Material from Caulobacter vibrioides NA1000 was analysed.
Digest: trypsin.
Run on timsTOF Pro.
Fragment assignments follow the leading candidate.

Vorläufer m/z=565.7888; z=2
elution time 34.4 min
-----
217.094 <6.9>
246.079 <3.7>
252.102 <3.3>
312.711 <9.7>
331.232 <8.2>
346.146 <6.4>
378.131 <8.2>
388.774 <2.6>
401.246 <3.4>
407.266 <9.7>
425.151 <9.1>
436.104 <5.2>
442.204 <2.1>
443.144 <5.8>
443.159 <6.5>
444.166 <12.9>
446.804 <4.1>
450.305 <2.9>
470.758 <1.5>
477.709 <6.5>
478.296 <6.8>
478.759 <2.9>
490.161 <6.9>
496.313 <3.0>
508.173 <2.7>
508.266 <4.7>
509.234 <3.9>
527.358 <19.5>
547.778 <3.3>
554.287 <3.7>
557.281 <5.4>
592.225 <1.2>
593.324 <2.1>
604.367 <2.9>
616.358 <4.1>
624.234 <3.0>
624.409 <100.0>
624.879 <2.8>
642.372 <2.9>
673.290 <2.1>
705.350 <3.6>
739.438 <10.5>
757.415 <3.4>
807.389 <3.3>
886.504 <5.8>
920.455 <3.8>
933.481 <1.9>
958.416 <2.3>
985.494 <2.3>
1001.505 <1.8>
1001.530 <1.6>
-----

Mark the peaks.
y6 at 624.409 | y5 at 527.358 | y7 at 739.438 | y6^2 at 312.711 | internal-PPVL at 407.266 | y3 at 331.232 | internal-DFD at 378.131 | y8 at 886.504 | precursor-NH3^2 at 557.281 | y9 at 1001.530

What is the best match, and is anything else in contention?
- EDFDPPVLAK: 0.99

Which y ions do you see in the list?
y3, y5, y6, y7, y8 and y9.